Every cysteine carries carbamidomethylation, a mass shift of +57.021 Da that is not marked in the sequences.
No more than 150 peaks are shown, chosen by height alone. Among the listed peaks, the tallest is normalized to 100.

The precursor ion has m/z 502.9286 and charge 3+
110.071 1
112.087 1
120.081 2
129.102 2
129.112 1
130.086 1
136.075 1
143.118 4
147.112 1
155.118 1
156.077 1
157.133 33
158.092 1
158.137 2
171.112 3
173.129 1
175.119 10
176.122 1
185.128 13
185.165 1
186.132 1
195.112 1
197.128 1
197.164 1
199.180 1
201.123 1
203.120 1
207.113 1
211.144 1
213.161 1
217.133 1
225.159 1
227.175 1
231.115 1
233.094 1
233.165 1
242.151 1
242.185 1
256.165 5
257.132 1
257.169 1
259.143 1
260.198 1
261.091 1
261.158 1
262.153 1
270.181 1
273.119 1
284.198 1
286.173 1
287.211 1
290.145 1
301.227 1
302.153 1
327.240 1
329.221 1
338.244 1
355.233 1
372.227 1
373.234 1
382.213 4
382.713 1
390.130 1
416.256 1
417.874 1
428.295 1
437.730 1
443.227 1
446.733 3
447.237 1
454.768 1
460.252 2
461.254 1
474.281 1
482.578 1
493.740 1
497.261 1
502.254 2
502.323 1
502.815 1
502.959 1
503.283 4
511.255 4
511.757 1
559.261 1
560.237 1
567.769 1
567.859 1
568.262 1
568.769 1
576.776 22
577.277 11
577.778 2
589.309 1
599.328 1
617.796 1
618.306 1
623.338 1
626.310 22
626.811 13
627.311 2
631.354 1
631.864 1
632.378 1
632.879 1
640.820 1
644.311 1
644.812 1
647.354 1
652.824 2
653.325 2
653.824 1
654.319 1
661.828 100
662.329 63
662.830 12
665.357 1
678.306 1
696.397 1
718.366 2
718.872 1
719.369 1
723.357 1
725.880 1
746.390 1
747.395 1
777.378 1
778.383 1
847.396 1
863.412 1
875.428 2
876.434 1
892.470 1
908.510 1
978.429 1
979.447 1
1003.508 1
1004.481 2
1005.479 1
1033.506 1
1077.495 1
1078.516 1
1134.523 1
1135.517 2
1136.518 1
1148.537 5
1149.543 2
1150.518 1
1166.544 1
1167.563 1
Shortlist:
#1 AIAVMEEFRGIDR - almost certain
PTMs: none
Molecular formula: C65H107N19O20S
Calculated mass: 1505.7660 Da
Intensity explained: 87%
Backbone bonds with an ion: 10 of 12
Order not fixed by the main ion series: F8-R9, G10-I11
Fragment annotation: 112.087 [immonium R-17] | 120.081 [immonium F] | 129.112 [immonium R] | 143.118 [AV-28 internal] | 157.133 [a2] | 158.092 [y1-17] | 158.137 [a2 isotope] | 171.112 [AV internal] | 175.119 [y1] | 176.122 [y1 isotope] | 185.128 [b2] | 186.132 [b2 isotope] | 203.120 [VM-28 internal] | 231.115 [VM internal] | 233.094 [ME-28 internal] | 256.165 [b3] | 257.169 [b3 isotope] | 261.091 [ME internal] | 273.119 [y2-17] | 284.198 [IAV internal] | 290.145 [y2] | 302.153 [AVM internal] | 327.240 [a4] | 355.233 [b4] | 382.213 [y6^2] | 382.713 [y6^2 isotope] | 390.130 [MEE internal] | 417.874 [y10^3] | 437.730 [y7-18^2] | 443.227 [y4-17] | 446.733 [y7^2] | 447.237 [y7^2 isotope] | 460.252 [y4] | 461.254 [y4 isotope] | 474.281 [FRGI internal] | 511.255 [y8^2] | 511.757 [y8^2 isotope] | 567.769 [y9-18^2] | 568.262 [y9-17^2] | 568.769 [y9-17^2 isotope] | 576.776 [y9^2] | 577.277 [y9^2 isotope] | 577.778 [y9^2 2nd isotope] | 599.328 [y5-17] | 617.796 [y10-17^2] | 626.310 [y10^2] | 626.811 [y10^2 isotope] | 627.311 [y10^2 2nd isotope] | 652.824 [y11-18^2] | 653.325 [y11-18^2 isotope] | 653.824 [y11-18^2 2nd isotope] | 661.828 [y11^2] | 662.329 [y11^2 isotope] | 662.830 [y11^2 2nd isotope] | 718.366 [y12^2] | 718.872 [y12^2 isotope] | 719.369 [y12^2 2nd isotope] | 746.390 [y6-17] | 747.395 [y6-17 isotope] | 875.428 [y7-17] | 876.434 [y7-17 isotope] | 892.470 [y7] | 1004.481 [y8-17] | 1005.479 [y8-17 isotope] | 1135.517 [y9-17] | 1136.518 [y9-17 isotope]

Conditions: Conditions of this sample: run type: standard. The method of fragmentation was HCD. These are synthetic peptides, not a digest.